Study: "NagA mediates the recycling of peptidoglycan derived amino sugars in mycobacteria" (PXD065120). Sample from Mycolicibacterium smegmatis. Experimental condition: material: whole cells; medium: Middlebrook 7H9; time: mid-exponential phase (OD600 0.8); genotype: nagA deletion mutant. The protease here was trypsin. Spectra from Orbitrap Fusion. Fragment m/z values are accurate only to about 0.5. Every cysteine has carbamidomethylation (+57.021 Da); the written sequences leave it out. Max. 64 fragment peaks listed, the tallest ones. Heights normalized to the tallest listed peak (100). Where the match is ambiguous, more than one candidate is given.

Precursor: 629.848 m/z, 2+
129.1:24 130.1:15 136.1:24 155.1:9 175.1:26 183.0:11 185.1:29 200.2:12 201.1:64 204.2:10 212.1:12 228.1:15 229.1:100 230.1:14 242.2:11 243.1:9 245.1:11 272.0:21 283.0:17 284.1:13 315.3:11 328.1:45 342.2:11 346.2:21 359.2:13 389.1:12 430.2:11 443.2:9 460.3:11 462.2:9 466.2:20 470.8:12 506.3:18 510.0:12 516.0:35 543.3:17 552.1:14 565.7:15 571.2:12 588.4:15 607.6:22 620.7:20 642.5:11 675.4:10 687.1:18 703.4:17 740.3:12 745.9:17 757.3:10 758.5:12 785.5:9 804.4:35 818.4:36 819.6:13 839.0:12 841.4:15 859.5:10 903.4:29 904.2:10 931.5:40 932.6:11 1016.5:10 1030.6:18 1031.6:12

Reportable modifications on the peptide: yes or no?
Modifications to report: none.

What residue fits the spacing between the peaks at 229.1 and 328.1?
The spacing comes out at 99.0. That corresponds to valine (V), residue mass 99.1.

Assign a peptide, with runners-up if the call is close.
VEVLDDKALEK
Reliability: 0.98

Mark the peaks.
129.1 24 y1-H2O
130.1 15 ?
136.1 24 ?
155.1 9 ?
175.1 26 ?
183.0 11 ?
185.1 29 ?
200.2 12 ?
201.1 64 a2
204.2 10 ?
212.1 12 ?
228.1 15 ?
229.1 100 b2
230.1 14 ?
242.2 11 ?
243.1 9 ?
245.1 11 ?
272.0 21 ?
283.0 17 ?
284.1 13 ?
315.3 11 ?
328.1 45 b3
342.2 11 ?
346.2 21 ?
359.2 13 ?
389.1 12 y3
430.2 11 ?
443.2 9 y4-NH3
460.3 11 y4
462.2 9 ?
466.2 20 ?
470.8 12 ?
506.3 18 ?
510.0 12 ?
516.0 35 y9++
543.3 17 ?
552.1 14 ?
565.7 15 ?
571.2 12 ?
588.4 15 y5
607.6 22 ?
620.7 20 p-H2O++
642.5 11 ?
675.4 10 ?
687.1 18 ?
703.4 17 y6
740.3 12 ?
745.9 17 ?
757.3 10 ?
758.5 12 ?
785.5 9 ?
804.4 35 ?
818.4 36 y7
819.6 13 y7 13C
839.0 12 ?
841.4 15 ?
859.5 10 ?
903.4 29 ?
904.2 10 ?
931.5 40 y8
932.6 11 y8 13C
1016.5 10 ?
1030.6 18 y9
1031.6 12 y9 13C

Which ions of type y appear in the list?
y3, y4, y5, y6, y7, y8 and y9.

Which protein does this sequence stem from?
Probable cytosol aminopeptidase (pepA, A0R069), residues 234 to 244.

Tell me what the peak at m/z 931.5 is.
m/z 931.5, ion y8, the last 8 residues (LDDKALEK), charge 1+.